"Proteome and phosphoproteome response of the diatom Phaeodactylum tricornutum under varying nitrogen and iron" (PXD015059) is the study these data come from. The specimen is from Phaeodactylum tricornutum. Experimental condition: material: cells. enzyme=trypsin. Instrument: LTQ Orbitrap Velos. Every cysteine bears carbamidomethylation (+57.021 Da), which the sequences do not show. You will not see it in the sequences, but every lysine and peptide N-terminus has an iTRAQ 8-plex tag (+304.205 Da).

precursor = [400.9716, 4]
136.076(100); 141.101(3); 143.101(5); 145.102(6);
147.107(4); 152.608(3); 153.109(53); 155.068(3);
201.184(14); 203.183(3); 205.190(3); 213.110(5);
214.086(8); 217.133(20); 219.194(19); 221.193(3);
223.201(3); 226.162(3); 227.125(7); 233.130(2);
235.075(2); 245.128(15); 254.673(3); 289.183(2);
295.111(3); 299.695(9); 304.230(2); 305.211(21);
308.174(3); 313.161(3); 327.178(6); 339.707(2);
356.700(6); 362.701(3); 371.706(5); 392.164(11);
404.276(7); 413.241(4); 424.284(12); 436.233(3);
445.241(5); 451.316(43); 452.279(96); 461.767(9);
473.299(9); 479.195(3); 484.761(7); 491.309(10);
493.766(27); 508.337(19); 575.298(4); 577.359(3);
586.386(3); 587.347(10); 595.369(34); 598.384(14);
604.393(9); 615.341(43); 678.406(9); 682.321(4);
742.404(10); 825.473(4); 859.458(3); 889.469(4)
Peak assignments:
136.076 immonium Y
217.133 int PF-CO
226.162 y1^2
235.075 int M[Oxidation]S
245.128 int PF
254.673 y2^2
289.183 y3-H2O^2
295.111 int FM[Oxidation]
305.211 cleaved tag
339.707 y4-CH4SO^2
362.701 y4-H2O^2
371.706 y4^2
392.164 int PFM[Oxidation]
413.241 y5-CH4SO^2
424.284 a1
436.233 y5-H2O^2
445.241 y5^2
451.316 y1
452.279 b1
461.767 y6-CH4SO^2
479.195 int PFM[Oxidation]S
484.761 y6-H2O^2
491.309 y2-NH3
493.766 y6^2
508.337 y2
575.298 y7^2
577.359 y3-H2O
587.347 a2
595.369 y3
615.341 b2
678.406 y4-CH4SO
742.404 y4
825.473 y5-CH4SO
859.458 b4
889.469 y5
Possible peptides: {"FYPFM[Oxidation]SGK": "very strong"}
Intensity explained: 72%; Bonds covered: 7 of 7; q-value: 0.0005; Neutral mass: 1599.857 Da